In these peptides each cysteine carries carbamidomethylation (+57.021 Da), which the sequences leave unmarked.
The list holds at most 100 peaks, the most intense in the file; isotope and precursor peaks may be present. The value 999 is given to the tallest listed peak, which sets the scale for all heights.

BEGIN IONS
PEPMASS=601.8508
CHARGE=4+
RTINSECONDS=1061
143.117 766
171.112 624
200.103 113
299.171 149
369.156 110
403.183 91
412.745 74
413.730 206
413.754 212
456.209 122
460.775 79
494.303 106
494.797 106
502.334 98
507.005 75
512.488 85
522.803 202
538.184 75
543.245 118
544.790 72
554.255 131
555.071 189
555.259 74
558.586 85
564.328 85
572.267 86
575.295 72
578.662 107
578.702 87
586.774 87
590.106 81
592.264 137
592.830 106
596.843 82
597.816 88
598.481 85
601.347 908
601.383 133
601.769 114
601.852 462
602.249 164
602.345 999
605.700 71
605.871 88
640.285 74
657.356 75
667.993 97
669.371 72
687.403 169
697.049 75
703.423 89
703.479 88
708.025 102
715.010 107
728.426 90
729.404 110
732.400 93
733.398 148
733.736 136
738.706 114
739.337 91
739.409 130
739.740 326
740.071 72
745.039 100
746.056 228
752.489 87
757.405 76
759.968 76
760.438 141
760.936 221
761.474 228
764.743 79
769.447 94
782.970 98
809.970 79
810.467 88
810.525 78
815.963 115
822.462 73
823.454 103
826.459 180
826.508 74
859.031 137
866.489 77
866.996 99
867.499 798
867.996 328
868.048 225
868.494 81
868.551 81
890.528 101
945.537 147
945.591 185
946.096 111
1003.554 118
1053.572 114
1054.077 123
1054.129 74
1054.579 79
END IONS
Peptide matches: unassigned

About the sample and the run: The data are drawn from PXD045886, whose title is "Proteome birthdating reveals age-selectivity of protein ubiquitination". In terms of species, the sample is from Homo sapiens. The study develops proteome birthdating, which barcodes proteins by their time of synthesis with NeuCode isotopic lysine labels, to measure turnover and the age distribution of ubiquitinated proteins in human cells. These two runs are vehicle (DMSO) treated replicates. The sample: treatment: vehicle (DMSO). Cleaved with trypsin. How were the spectra acquired? On Orbitrap Fusion Lumos, using HCD.